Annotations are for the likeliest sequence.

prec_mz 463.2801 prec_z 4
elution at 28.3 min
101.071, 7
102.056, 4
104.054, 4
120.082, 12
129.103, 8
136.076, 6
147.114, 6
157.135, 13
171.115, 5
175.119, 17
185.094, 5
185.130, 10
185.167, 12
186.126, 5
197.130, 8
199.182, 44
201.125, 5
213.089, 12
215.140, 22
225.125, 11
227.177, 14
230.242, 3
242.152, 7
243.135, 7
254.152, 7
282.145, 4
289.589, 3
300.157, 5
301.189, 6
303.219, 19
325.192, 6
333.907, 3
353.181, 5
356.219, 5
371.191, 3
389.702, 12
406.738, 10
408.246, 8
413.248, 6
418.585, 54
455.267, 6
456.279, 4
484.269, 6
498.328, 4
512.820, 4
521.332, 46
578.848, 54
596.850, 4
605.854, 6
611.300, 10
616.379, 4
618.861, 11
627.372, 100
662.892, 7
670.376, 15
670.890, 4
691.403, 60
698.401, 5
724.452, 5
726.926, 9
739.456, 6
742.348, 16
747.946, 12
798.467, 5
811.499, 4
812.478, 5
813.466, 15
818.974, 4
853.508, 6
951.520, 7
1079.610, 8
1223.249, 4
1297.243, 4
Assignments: 175.119 -> y1, 303.219 -> y2, 408.246 -> y6^2, 521.332 -> y8^2, 578.848 -> y9^2, 627.372 -> y10^2, 418.585 -> y10^3, 662.892 -> y11^2, 691.403 -> y12^2, 747.946 -> y13^2, 812.478 -> y14^2, 406.738 -> y14^4, 227.177 -> b2, 356.219 -> b3, 798.467 -> y6-NH3, 456.279 -> y7-NH3^2, 512.820 -> y8-NH3^2, 618.861 -> y10-NH3^2, 199.182 -> a2, 171.115 -> int. LG, 185.094 -> int. PD-CO, 213.089 -> int. PD, 215.140 -> int. IE-CO, 225.125 -> int. IE-H2O, 242.152 -> int. LGA, 243.135 -> int. IE, 282.145 -> int. ELG-H2O, 300.157 -> int. ELG, 102.056 -> Imm-E
ID: LIELGAPDIIIRNEKR
Chance of being right: 0.99
Chemical formula: C82H144N24O24
Mass error: +6.9 ppm
Explained intensity: 65%
Protein match: DNA-directed RNA polymerase subunit beta' (rpoC, A0A4P6HIE3)
Location: 289-304
Measured neutral mass: 1849.091 Da

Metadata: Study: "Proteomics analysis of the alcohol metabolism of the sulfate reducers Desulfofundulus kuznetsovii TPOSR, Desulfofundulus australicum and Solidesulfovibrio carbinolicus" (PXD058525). Protease used: trypsin. How were the spectra acquired? On Orbitrap Exploris 480, using HCD.